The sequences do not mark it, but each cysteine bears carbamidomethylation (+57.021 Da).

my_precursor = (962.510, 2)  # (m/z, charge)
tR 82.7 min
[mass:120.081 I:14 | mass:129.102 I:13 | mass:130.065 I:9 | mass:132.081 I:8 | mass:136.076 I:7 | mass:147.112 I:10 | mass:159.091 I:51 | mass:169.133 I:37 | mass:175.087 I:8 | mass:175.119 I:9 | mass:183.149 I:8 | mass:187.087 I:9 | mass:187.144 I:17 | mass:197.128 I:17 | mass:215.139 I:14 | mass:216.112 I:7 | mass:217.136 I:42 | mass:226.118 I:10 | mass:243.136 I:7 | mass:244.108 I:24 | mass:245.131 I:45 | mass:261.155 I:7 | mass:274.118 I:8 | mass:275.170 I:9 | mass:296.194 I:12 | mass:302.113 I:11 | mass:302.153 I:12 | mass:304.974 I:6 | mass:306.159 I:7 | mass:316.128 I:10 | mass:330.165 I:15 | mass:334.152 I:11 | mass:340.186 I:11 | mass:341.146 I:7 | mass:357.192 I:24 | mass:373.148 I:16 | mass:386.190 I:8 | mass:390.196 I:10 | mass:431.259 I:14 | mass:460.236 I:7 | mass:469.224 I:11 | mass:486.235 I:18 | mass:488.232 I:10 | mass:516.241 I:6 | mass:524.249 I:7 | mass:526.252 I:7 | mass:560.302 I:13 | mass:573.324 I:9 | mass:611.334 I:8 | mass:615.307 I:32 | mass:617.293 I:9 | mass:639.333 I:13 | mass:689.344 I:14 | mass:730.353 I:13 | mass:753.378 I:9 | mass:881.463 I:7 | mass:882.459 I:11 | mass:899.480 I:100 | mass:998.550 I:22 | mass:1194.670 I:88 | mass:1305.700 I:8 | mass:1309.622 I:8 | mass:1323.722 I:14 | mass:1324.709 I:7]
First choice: LMLGWEPVVPLEEGLNK
Conf.: 99%
Formula: C89H142N20O25S
Calculated monoisotopic mass: 1923.0176 Da
Intensity explained: 68%
Bonds covered: 10 of 16
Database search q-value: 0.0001
Order taken from the database: L1-M2, L3-W5, P7-V8, P10-L11, G14-L15
Annotated peaks: y1-H2O = 129.102, y1 = 147.112, W immonium = 159.091, PV-CO internal = 169.133, PV internal = 197.128, GW-CO internal = 216.112, a2 = 217.136, GW internal = 244.108, b2 = 245.131, y2 = 261.155, PVV internal = 296.194, MLG internal = 302.153, WE internal = 316.128, PLE internal = 340.186, LGW internal = 357.192, GWE internal = 373.148, y4 = 431.259, LGWE internal = 486.235, MLGW internal = 488.232, PLEEG internal = 526.252, y5 = 560.302, PLEEGL internal = 639.333, y6 = 689.344, b6 = 730.353, y8-H2O = 881.463, y8-NH3 = 882.459, y8 = 899.480, y9 = 998.550, y11 = 1194.670, y12-H2O = 1305.700, y12 = 1323.722

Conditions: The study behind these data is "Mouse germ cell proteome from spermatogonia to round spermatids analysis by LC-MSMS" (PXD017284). Species sampled: Mus musculus. Experimental condition: material: male germ cells; fraction: fraction 3. Peptides were produced with trypsin as the protease. Instrument: Q Exactive HF (fragmentation by HCD).